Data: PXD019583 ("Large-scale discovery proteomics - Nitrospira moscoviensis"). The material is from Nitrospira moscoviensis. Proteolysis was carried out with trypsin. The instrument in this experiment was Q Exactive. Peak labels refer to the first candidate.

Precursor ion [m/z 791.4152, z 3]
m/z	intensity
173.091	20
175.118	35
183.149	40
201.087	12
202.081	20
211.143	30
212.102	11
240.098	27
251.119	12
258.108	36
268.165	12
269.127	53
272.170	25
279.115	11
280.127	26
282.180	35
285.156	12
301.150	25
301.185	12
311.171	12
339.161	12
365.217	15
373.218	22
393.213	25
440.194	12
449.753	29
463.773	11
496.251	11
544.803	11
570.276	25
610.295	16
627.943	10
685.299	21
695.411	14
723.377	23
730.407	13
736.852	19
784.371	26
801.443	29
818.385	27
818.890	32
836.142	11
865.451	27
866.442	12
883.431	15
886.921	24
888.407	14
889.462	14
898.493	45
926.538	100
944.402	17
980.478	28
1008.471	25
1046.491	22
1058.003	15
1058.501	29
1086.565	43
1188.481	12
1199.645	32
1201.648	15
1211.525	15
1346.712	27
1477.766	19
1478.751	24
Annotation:
mz,ion
175.118,y1 +R
373.218,y3 +PT
730.407,y6 +TQK
926.538,y8 +PV
463.773,y8(2+)
1086.565,y9 +C[+57.0215]
1199.645,y10 +L
1346.712,y11 +F
1477.766,y12 +M
889.462,y15(2+) +SNV
201.087,b2 +EA
280.127,b3-H2O
393.213,b4-H2O
173.091,a2
282.180,int APL
301.150,int SNV
Hits: {"EAPLAISNVMFLC[+57.0215]PVTQKPTR": "confident, 99%"}
Modified residues: carbamidomethylation on C13
Chemical formula: C105H174N28O30S2
Theoretical neutral mass: 2371.2392 Da
Bonds covered: 10 of 20
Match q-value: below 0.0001
Protein match: Large ribosomal subunit protein uL24 (rplX, A0A0K2G9M7)
Residues the ladder does not order: E1-A2, P3-I6, S7-V9, P14-V15, T16-K18, P19-T20